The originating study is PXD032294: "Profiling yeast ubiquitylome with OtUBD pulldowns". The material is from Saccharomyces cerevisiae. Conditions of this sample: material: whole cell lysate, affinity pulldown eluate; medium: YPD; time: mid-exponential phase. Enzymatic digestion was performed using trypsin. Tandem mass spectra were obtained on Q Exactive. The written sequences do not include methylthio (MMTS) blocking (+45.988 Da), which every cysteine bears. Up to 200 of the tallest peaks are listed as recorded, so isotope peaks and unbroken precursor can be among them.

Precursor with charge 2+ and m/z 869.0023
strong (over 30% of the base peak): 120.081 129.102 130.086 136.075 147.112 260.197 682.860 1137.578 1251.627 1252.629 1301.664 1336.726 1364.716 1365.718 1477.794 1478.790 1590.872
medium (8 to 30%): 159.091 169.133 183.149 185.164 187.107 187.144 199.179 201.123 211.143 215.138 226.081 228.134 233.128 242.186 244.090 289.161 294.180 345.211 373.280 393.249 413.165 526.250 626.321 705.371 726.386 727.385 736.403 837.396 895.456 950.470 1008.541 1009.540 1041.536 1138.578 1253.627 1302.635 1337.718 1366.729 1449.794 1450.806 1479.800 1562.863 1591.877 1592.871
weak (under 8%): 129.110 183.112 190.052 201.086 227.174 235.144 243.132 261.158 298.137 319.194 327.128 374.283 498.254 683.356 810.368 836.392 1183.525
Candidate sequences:
- [Gln->pyro-Glu]-QVSDIVNRIENIIIK 0.99
Modifications: cyclisation to pyroglutamate on the N-terminus
Mass error: +3.9 ppm
Share of listed intensity explained: 70%
Bond coverage: 10 of 14
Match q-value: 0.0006
Protein: Phosphatidylethanolamine N-methyltransferase (CHO2, P05374)
Position in protein: 596-610
Organism: Saccharomyces cerevisiae
Observed mass: 1735.990 Da
Ions assigned:
mz,ion
129.102,y1-H2O+
130.086,y1-NH3+
147.112,y1+
183.112,a2+
187.107,internal VS
199.179,internal II-CO
215.138,internal IE-CO
226.081,internal EN-H2O
227.174,internal II
228.134,internal NI
242.186,y2-H2O+
243.132,internal IE
244.090,internal EN
260.197,y2+
298.137,b3+
373.280,y3+
374.283,y3+ isotope
413.165,b4+
498.254,a5+
526.250,b5+
626.321,b11++
682.860,b12++
683.356,b12++ isotope
895.456,b8+
1008.541,b9+
1009.540,b9+ isotope
1137.578,b10+
1138.578,b10+ isotope
1251.627,b11+
1252.629,b11+ isotope
1253.627,b11+ 2nd isotope
1364.716,b12+
1365.718,b12+ isotope
1366.729,b12+ 2nd isotope
1449.794,a13+
1450.806,a13+ isotope
1477.794,b13+
1478.790,b13+ isotope
1479.800,b13+ 2nd isotope
1590.872,b14+
1591.877,b14+ isotope
1592.871,b14+ 2nd isotope